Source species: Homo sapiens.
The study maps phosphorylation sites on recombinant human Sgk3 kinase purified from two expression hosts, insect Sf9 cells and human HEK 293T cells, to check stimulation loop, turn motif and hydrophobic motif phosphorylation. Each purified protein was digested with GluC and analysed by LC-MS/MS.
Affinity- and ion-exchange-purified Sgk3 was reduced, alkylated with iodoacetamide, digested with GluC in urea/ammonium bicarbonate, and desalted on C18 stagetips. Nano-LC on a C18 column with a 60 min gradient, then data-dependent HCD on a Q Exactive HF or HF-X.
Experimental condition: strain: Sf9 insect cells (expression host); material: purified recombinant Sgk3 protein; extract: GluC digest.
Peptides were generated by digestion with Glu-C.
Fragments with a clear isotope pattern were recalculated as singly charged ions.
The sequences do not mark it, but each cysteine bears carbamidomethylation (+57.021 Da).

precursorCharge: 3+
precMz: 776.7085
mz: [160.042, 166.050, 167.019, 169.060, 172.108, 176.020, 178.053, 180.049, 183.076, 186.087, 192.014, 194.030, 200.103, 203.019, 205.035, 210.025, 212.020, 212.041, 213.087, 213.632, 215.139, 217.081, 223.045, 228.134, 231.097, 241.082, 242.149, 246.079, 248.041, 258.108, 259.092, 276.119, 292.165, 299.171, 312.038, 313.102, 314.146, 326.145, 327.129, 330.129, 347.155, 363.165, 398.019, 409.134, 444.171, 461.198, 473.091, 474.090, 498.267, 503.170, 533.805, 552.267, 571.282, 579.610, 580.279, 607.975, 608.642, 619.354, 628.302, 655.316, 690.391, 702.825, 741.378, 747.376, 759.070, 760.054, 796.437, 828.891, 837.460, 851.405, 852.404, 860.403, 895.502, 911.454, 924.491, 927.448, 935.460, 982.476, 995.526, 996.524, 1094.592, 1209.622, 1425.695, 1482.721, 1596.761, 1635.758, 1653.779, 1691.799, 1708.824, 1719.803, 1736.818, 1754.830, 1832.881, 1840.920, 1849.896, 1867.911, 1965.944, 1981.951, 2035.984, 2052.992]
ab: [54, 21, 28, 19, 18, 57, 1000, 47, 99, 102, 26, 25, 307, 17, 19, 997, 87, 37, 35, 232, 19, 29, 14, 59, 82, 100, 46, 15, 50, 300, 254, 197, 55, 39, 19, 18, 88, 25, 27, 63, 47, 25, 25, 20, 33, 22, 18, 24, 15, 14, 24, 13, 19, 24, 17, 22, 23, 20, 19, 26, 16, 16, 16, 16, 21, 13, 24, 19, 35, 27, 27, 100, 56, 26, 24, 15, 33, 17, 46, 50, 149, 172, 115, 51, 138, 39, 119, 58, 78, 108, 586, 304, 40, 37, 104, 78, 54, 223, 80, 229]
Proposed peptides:
  AQYKKAFSAVDTDGNGTINAQE	99%
Modified residues: none
Molecular formula: C99H154N28O37
Calculated monoisotopic mass: 2327.1030 Da
Precursor mass error: +0.3 ppm
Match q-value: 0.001
Species: Homo sapiens
Precursor neutral mass: 2327.104 Da
Marked peaks:
172.108 a2+
183.076 b2-NH3+
186.087 int NA
200.103 b2+
215.139 int TI
217.081 int DT
228.134 int IN
258.108 y2-H2O+
259.092 y2-NH3+
276.119 y2+
292.165 int YK
299.171 int INA
314.146 int NAQ
330.129 y3-NH3+
347.155 y3+
363.165 b3+
444.171 y4-NH3+
461.198 y4+
498.267 b9++
619.354 b5+
690.391 b6+
837.460 b7+
924.491 b8+
982.476 b19-H2O++
995.526 b9+
996.524 b9+ 13C
1094.592 b10+
1209.622 b11+
1425.695 b13+
1482.721 b14+
1596.761 b15+
1635.758 b16-H2O+
1653.779 b16+
1736.818 b17-H2O+
1754.830 b17+
1849.896 b18-H2O+
1867.911 b18+
1965.944 y19+
1981.951 b19+
2052.992 b20+